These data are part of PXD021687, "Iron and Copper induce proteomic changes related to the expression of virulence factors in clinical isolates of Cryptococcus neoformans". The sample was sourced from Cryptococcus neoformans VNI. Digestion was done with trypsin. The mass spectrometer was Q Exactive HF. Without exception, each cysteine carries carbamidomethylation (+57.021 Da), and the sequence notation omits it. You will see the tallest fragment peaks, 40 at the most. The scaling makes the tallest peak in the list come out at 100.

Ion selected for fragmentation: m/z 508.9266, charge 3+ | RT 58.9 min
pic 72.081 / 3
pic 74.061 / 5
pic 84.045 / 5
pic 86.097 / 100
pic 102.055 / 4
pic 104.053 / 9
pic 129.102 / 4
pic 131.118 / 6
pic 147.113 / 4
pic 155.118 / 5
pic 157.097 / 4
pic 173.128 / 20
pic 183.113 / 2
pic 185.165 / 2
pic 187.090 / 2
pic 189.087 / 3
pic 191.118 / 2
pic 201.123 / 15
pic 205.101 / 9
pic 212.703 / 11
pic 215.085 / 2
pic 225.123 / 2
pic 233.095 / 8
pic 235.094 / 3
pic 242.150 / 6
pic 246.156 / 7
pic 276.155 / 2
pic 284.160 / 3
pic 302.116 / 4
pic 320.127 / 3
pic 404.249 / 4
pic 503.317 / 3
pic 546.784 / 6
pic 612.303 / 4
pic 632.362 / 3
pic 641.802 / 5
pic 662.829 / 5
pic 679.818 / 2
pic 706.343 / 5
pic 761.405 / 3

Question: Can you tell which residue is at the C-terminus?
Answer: K = lysine.

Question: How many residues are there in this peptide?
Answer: Residue count: 13.

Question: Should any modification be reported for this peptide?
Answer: None.

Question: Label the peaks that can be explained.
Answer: 72.081 Imm-V, 74.061 y(1) 2+, 84.045 Imm-E-H2O, 86.097 Imm-L/I, 102.055 Imm-E, 104.053 Imm-M, 129.102 y(1)-H2O, 147.113 y(1), 173.128 a(2), 183.113 b(2)-H2O, 189.087 internal ST, 201.123 b(2), 205.101 internal TM-CO, 215.085 internal TM-H2O, 233.095 internal TM, 276.155 y(2), 284.160 b(3)-H2O, 302.116 internal STM-H2O, 320.127 internal STM, 404.249 y(3), 503.317 y(4), 546.784 y(9) 2+, 612.303 y(10) 2+, 632.362 y(5), 662.829 y(11) 2+, 706.343 y(12) 2+, 761.405 y(6)

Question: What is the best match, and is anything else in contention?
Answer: LSTMMSIEEVKEK (confidence 0.99)

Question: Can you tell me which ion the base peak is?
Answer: Peak at m/z 86.097, assigned Imm-L/I: the immonium ion of leucine or isoleucine.

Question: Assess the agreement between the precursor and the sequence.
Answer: Error in ppm: +0.3 (calculated m/z 508.9264).

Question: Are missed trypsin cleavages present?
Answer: Total missed: 1 (after K11).